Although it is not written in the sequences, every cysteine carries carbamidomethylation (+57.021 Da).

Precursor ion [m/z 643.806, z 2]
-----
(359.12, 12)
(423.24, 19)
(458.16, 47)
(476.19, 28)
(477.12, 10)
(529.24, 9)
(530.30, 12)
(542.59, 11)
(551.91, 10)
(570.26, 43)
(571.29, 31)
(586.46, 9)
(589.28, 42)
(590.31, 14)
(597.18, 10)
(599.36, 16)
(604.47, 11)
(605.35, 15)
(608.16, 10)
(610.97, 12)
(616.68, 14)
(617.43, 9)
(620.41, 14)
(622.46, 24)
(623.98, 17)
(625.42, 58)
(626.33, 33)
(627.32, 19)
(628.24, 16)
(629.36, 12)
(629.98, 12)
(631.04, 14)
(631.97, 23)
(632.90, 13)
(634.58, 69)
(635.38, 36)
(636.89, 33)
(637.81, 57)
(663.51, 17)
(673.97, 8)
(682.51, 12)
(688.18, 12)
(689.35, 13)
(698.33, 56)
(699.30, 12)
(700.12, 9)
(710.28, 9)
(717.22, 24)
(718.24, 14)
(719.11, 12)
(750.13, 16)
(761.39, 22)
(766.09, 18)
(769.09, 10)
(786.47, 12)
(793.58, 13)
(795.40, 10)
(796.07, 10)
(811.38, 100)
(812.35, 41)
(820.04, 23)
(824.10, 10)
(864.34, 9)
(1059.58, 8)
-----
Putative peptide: DSSSVIQFM[+15.9949]TR (99%)
Mods: oxidation on M9; Elemental formula: C53H87N15O20S; Intensity explained: 37%; Backbone bonds with an ion: 5 of 10; Organism: Equus caballus; Stretches of unproven order: S2-V5, M9-R11
Fragment assignments:
ion	m/z
b4-H2O	359.12
y3	423.24
b5-H2O	458.16
b5	476.19
b5 isotope	477.12
y4	570.26
y10++	586.46
b6	589.28
b6 isotope	590.31
precursor-H2O++	634.58
y5	698.33
y6	811.38
y6 isotope	812.35
b8	864.34

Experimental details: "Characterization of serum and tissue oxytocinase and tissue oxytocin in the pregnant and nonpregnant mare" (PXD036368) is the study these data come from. Sample organism: Equus caballus. The study characterizes oxytocinase (LNPEP) and oxytocin (OXT) in mares across reproductive states and tissues. For LC-MS/MS, SDS-PAGE gel bands at the expected molecular weights of LNPEP (about 115-150 kDa) and OXT (about 10-17 kDa) were excised from equine tissue extracts to confirm protein identity. Digestion was done with trypsin. Spectrometer: Orbitrap Fusion. Fragment m/z values are accurate only to about 0.5.